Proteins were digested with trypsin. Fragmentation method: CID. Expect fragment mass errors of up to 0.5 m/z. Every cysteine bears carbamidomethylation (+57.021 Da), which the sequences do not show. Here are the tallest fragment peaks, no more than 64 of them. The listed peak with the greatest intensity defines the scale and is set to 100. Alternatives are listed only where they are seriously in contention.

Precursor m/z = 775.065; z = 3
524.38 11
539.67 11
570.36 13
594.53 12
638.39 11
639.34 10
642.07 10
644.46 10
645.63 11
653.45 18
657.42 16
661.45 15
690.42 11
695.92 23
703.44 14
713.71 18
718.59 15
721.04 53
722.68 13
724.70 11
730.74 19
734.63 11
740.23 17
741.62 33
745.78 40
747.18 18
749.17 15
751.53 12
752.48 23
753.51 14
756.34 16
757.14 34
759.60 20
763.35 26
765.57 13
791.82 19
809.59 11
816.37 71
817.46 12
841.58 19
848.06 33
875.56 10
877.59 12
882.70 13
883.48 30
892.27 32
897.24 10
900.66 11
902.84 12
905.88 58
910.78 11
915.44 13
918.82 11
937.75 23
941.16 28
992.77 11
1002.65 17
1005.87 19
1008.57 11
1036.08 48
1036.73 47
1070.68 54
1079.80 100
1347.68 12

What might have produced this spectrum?
TADQAGLIIPVEISVYEDRSF
ID confidence: 0.99

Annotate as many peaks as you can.
* 524.38 = y(4)
* 653.45 = y(5)
* 657.42 = b(7)
* 661.45 = b(13)(2+)
* 721.04 = y(12)(2+)
* 745.78 = b(15)-H2O(2+)
* 752.48 = b(8)-H2O
* 753.51 = b(8)-H2O 13C
* 816.37 = y(6)
* 817.46 = y(6) 13C
* 883.48 = b(9)
* 900.66 = b(17)(2+)
* 915.44 = y(7)
* 1002.65 = y(8)
* 1036.08 = b(19)(2+)
* 1070.68 = b(20)-H2O(2+)
* 1079.80 = b(20)(2+)

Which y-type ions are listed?
y4, y5, y6, y7, y8 and y12.

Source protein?
Large ribosomal subunit protein uL11 (rplK, Q06796), residues 46 to 66.

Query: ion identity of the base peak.
Ion b(20)(2+) is the peak at m/z 1079.80: the first 20 residues (TADQAGLIIPVEISVYEDRS), charge 2+.

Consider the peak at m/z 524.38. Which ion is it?
The peak at m/z 524.38 is the ion y(4), which here means the last 4 residues (DRSF), charge 1+.